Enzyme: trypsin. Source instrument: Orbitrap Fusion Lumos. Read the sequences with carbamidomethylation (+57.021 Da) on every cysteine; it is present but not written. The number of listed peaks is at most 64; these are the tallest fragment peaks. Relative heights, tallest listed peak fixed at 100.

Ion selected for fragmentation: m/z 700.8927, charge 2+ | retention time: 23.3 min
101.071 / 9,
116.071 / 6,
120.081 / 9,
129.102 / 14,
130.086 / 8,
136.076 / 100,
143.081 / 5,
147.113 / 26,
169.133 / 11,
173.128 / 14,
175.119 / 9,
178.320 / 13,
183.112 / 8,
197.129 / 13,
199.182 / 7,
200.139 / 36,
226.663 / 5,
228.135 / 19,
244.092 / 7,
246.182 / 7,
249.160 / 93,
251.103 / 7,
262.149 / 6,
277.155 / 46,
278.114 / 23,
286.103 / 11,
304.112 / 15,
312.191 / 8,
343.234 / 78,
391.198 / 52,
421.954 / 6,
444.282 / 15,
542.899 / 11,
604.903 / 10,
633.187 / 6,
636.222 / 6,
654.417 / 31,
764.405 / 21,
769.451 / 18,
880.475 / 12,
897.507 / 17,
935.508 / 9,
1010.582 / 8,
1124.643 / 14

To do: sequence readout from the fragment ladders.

The precursor at m/z 700.8927, charge 2+, has a neutral mass of 1399.771 Da.

In the y series, reading runs from the C-terminus and begins at water plus a proton (19.018):
y1 147.113: +128.095 = K
y2 246.182: +99.069 = V
y3 343.234: +97.052 = P
y4 444.282: +101.048 = T
y6 654.417: +210.135 = a gap that may be L/I + P (this step gives no order)
y7 769.451: +115.034 = D
y8 897.507: +128.056 = Q
y9 1010.582: +113.075 = L/I
y10 1124.643: +114.061 = N
Whole peptide (MH+) minus the last y ion: 276.14 = a gap that may be L/I + Y (this step gives no order)

Take a proton (1.007) as the start and read the b series from the N-terminus:
b2 277.155: +276.148 = a gap that may be L/I + Y (this step gives no order)
b3 391.198: +114.043 = N

So far the sequence reads [276.148 Da]NLQD[210.135 Da]TPVK, with masses in place of the unread parts. L = Leu or Ile.

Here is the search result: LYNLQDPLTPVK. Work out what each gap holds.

LY accounts for the 276.148 gap (calc. 276.147).
PL accounts for the 210.135 gap (calc. 210.137).
Peptide mass: 1399.771 Da (calculated).

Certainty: 99%
Labelled peaks: {"101.071": "Imm-Q", "129.102": "y1-H2O", "130.086": "y1-NH3", "136.076": "Imm-Y", "147.113": "y1", "169.133": "internal PV-CO", "197.129": "internal PV", "200.139": "internal NL-CO", "228.135": "internal NL", "244.092": "internal QD", "246.182": "y2", "249.160": "a2", "277.155": "b2", "278.114": "internal YN", "312.191": "internal PLT", "343.234": "y3", "391.198": "b3", "444.282": "y4", "654.417": "y6", "769.451": "y7", "880.475": "y8-NH3", "897.507": "y8", "1010.582": "y9", "1124.643": "y10"}